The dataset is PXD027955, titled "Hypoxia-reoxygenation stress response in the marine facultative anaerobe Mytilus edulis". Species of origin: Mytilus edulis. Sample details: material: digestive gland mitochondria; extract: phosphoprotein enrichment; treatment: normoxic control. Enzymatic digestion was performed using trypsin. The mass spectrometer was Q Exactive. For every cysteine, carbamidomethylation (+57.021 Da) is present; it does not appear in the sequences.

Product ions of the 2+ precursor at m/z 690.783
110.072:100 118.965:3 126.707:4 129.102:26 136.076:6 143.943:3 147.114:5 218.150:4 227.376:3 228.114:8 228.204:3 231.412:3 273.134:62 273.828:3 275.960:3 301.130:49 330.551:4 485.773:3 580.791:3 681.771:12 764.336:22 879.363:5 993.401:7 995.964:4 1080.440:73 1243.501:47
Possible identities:
* HYSNDNECVSR (99%)
Mods: only the fixed ones
Chemical formula: C54H81N19O22S
Monoisotopic mass: 1379.5524 Da
Backbone bonds with an ion: 5 of 10
Taxon: Mytilus edulis
Order taken from the database: N6-R11
Identified fragments:
m/z 110.072: Imm-H
m/z 136.076: Imm-Y
m/z 273.134: a2
m/z 301.130: b2
m/z 764.336: y6
m/z 879.363: y7
m/z 993.401: y8
m/z 1080.440: y9
m/z 1243.501: y10